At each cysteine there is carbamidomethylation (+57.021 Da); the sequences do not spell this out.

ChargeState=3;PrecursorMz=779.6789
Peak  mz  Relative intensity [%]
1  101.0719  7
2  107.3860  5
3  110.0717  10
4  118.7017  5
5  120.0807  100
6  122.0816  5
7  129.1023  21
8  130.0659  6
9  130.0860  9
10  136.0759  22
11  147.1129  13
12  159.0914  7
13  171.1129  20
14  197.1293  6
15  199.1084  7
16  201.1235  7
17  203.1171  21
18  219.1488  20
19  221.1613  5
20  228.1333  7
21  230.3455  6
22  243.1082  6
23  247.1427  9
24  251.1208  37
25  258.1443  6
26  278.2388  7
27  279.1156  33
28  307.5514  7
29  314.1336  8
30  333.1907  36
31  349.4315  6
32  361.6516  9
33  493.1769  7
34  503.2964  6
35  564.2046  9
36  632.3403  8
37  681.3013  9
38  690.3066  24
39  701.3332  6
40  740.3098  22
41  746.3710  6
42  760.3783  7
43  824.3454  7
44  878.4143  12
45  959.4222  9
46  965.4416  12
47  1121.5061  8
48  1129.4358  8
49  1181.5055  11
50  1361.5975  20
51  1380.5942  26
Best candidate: FMVQSM(ox)FAPTDTSDMEAVWK
How sure: high
Chemical formula: C103H153N23O33S3 | Calculated mass: 2336.0163 Da | Precursor error: -0.6 ppm | Explained intensity: 62% | From protein: Vesicle-associated membrane protein-associated protein B/C (VAPB, O95292) | Protein positions: 88-107 | Residues whose order the peaks leave open: F1-M2, V3-M6, F7-A8, P9-T10, D11-T12, D14-M15, A17-V18
Fragment matches: Imm-F at 120.0807; a2 at 251.1208; y2 at 333.1907; b2 at 279.1156; y12^2 at 690.3066; b6 at 740.3098; y1-H2O at 129.1023; internal AV at 171.1129; y12-H2O at 1361.5975; y1 at 147.1129; y8 at 965.4416; y7 at 878.4143; y10 at 1181.5055; y1-NH3 at 130.0860; y12-H2O^2 at 681.3013; internal PTD at 314.1336; y5 at 632.3403; Imm-Q at 101.0719; internal PT at 199.1084; Imm-W at 159.0914; internal VQ at 228.1333; y4 at 503.2964

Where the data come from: Sampled organism(s): Homo sapiens. Proteins were cut into peptides with trypsin. Ions fragmented via HCD.